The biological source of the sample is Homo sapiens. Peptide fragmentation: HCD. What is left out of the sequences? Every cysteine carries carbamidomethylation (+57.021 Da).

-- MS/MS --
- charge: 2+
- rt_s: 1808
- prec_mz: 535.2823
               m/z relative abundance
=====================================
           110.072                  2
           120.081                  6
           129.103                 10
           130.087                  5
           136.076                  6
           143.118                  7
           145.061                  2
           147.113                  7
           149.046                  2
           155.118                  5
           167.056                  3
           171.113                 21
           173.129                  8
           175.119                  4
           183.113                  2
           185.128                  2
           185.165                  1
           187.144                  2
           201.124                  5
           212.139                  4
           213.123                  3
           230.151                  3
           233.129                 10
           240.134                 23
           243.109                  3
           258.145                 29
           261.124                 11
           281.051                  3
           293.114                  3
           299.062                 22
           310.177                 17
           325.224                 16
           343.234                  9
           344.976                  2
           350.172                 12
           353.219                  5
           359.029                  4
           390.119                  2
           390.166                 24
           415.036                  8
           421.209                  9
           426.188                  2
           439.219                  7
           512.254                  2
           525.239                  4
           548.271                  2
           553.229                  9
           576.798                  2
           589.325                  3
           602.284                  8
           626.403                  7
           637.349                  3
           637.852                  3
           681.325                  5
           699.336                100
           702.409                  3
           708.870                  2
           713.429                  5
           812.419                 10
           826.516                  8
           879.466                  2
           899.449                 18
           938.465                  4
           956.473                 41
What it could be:
#1 LGSLPYEYK, secure
Formula: C51H76N10O15; Error: +0.8 ppm; Matched intensity: 74%; Cleavages seen: 8 of 8; Protein: Metallophosphoesterase domain-containing protein 1 (MPPED1, O15442); Position in protein: 135-143; Species: Homo sapiens; Measured neutral mass: 1068.550 Da; Order not fixed by the main ion series: none
Fragment matches: 699.336 is y5 | 956.473 is y8 | 258.145 is b3 | 390.166 is internal PYE | 240.134 is b3-H2O | 171.113 is b2 | 899.449 is y7 | 310.177 is y2 | 350.172 is y5 2+ | 261.124 is internal PY | 812.419 is y6 | 129.103 is y1-H2O | 233.129 is internal PY-CO | 421.209 is y3-H2O | 553.229 is internal PYEY | 173.129 is internal SL-CO | 602.284 is y4 | 143.118 is a2 | 439.219 is y3 | 147.113 is y1 | 136.076 is immonium Y | 201.124 is internal SL | 353.219 is b4-H2O | 130.087 is y1-NH3 | 681.325 is y5-H2O | 938.465 is y8-H2O | 230.151 is a3 | 293.114 is internal YE | 183.113 is internal SL-H2O | 145.061 is internal GS